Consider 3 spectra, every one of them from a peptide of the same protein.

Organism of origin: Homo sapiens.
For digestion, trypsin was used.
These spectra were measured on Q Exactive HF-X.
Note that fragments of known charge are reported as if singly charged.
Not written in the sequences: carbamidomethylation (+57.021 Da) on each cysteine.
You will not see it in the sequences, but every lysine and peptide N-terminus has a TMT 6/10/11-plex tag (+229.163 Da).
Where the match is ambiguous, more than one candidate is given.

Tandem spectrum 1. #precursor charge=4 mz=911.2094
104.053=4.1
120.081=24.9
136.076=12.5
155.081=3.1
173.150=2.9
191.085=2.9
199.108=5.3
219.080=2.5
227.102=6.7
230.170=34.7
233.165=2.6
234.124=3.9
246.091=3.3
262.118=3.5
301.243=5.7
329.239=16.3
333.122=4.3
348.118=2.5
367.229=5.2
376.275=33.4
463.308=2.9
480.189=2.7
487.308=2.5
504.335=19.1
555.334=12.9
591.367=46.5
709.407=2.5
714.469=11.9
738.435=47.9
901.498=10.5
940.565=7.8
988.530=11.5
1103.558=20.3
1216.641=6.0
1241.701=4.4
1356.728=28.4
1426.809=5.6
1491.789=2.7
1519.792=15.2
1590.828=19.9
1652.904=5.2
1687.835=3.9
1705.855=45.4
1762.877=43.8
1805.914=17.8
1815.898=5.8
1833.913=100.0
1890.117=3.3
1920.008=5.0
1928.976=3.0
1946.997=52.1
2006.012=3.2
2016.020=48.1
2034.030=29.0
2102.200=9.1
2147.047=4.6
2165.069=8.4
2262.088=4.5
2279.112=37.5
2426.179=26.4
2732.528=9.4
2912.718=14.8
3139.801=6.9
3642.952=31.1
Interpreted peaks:
376.275,y1 +K
504.335,y2 +Q
591.367,y3 +S
738.435,y4 +F
901.498,y5 +Y
988.530,y6 +S
1103.558,y7 +D
1216.641,y8 +L
367.229,b1 +H
1241.701,b8
1356.728,b9 +D
1519.792,b10 +Y
1590.828,b11 +A
1705.855,b12 +D
1762.877,b13 +G
1833.913,b14 +A
1946.997,b15 +I
2034.030,b16 +S
2165.069,b17 +M
2279.112,b18 +N
2426.179,b19 +F
487.308,y2-NH3
1687.835,b12-H2O
1815.898,b14-H2O
1928.976,b15-H2O
2016.020,b16-H2O
2147.047,b17-H2O
2262.088,b18-NH3
1491.789,a10
1805.914,a14
191.085,internal SM-CO
219.080,internal SM
234.124,internal NF-CO
246.091,internal MN
262.118,internal NF
333.122,internal SMN
480.189,internal SMNF
104.053,immonium M
120.081,immonium F
136.076,immonium Y
230.170,whole tag
Proposed peptide: HSTGGTNKDYADGAISMNFLDSYFSQK 0.99

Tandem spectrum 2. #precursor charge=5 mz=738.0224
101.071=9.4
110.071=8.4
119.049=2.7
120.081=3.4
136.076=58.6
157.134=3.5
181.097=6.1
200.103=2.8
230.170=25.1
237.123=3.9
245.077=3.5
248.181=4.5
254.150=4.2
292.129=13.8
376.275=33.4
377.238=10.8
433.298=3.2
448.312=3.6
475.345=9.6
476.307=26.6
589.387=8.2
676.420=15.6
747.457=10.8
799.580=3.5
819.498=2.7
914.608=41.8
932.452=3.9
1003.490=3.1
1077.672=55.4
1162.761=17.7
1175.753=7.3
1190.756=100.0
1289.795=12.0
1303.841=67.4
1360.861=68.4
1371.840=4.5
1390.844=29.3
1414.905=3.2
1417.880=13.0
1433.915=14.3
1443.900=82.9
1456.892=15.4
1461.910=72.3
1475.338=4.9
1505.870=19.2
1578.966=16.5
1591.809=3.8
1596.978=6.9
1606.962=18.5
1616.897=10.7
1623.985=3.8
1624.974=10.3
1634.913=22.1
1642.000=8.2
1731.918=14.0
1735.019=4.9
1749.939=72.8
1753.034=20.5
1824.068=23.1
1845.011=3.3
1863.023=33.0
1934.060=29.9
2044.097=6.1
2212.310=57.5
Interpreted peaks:
376.275,y1 +K
475.345,y2 +V
589.387,y3 +N
676.420,y4 +S
747.457,y5 +A
1175.753,y7 +KA
1289.795,y8 +N
1390.844,y9 +T
1505.870,y10 +D
1634.913,y11 +E
1749.939,y12 +D
1863.023,y13 +I
1934.060,y14 +A
799.580,b3 +KLV
914.608,b4 +D
1077.672,b5 +Y
1190.756,b6 +I
1303.841,b7 +L
1360.861,b8 +G
1461.910,b9 +T
1624.974,b10 +Y
1753.034,b11 +Q
1824.068,b12 +A
1616.897,y11-H2O
1731.918,y12-H2O
1845.011,y13-H2O
2044.097,y15-H2O
1443.900,b9-H2O
1606.962,b10-H2O
1735.019,b11-H2O
1162.761,a6
1433.915,a9
1596.978,a10
200.103,internal QA
245.077,internal DE
292.129,internal YQ
101.071,immonium Q
136.076,immonium Y
230.170,whole tag
Proposed peptide: KLVDYILGTYQAIDEDTNKAASNVK 0.99

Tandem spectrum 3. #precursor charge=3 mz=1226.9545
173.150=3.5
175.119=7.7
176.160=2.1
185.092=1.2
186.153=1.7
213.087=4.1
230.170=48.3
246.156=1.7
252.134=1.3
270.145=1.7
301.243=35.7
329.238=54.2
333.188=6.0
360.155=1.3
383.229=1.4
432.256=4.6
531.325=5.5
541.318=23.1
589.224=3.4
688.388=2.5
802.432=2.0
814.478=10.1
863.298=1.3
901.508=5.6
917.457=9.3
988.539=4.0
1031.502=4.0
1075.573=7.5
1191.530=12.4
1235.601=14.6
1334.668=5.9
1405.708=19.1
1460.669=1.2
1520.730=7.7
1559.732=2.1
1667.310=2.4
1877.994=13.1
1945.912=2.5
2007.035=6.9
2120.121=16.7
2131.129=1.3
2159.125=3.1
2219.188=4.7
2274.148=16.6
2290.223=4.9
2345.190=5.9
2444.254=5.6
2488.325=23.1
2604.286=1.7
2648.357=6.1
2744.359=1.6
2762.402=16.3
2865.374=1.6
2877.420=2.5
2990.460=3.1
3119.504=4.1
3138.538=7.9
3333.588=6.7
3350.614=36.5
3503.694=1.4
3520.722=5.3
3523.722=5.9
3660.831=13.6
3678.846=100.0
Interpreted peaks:
175.119,y1 +R
246.156,y2 +A
333.188,y3 +S
432.256,y4 +V
531.325,y5 +V
814.478,y8 +PSV
901.508,y9 +S
988.539,y10 +S
1075.573,y11 +S
1235.601,y12 +C
1334.668,y13 +V
1405.708,y14 +A
1520.730,y15 +D
1877.994,y16 +K
2007.035,y17 +E
2120.121,y18 +L
2219.188,y19 +V
2290.223,y20 +A
2488.325,y22 +PT
2648.357,y23 +C
2762.402,y24 +N
2877.420,y25 +D
3138.538,y27 +FN
3350.614,y29 +PD
329.238,b1 +V
541.318,b3 +PD
688.388,b4 +F
802.432,b5 +N
917.457,b6 +D
1031.502,b7 +N
1191.530,b8 +C
1460.669,b11 +PTA
1559.732,b12 +V
2159.125,b15 +LEK
2274.148,b16 +D
2345.190,b17 +A
2444.254,b18 +V
2604.286,b19 +C
2865.374,b22 +SSS
3333.588,y29-NH3
1667.310,y29-NH3++
301.243,a1
2131.129,a15
3678.846,parent
185.092,internal SP
213.087,internal PD
252.134,internal PTA-H2O
270.145,internal PTA
360.155,internal PDF
383.229,internal PSVV
589.224,internal PDFND
230.170,whole tag
Proposed peptide: VPDFNDNCPTAVLEKDAVCSSSPSVVVSAR 0.99

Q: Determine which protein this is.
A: Desmoglein-3 (DSG3, P32926).

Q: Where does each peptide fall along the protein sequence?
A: KLVDYILGTYQAIDEDTNKAASNVK (400-424), VPDFNDNCPTAVLEKDAVCSSSPSVVVSAR (485-514), HSTGGTNKDYADGAISMNFLDSYFSQK (770-796).

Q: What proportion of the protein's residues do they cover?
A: Covered residues: 82/999 (8%).